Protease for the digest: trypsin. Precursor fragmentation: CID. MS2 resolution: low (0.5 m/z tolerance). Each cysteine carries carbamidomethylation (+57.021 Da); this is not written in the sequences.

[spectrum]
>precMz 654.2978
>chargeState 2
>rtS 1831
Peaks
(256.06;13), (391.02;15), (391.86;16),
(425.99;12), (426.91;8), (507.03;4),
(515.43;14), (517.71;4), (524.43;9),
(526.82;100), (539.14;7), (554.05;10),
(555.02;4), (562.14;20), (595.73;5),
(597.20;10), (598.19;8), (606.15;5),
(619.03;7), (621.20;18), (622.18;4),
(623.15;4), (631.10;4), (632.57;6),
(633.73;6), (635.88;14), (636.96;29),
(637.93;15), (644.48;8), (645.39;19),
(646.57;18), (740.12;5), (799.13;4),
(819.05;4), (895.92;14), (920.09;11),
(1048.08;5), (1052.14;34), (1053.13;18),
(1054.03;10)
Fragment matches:
526.82 → y9++
1052.14 → y9
562.14 → y10++
645.39 → parent-H2O++
1053.13 → y9 isotope
391.02 → y3
256.06 → b3
554.05 → y4
539.14 → b6
517.71 → y9-H2O++
555.02 → y4 isotope
Peptide call: (+42.01)-AAAPEGSQYDTR
Conf.: firm, 99%
Modified residues: acetylation on the N-terminus; Elemental formula: C54H82N16O22; Precursor mass error: +1.6 ppm; Matched intensity: 47%; Backbone bonds with an ion: 5 of 11; Order not fixed by the main ion series: A1-A2, P4-G6, S7-Q8, D10-R12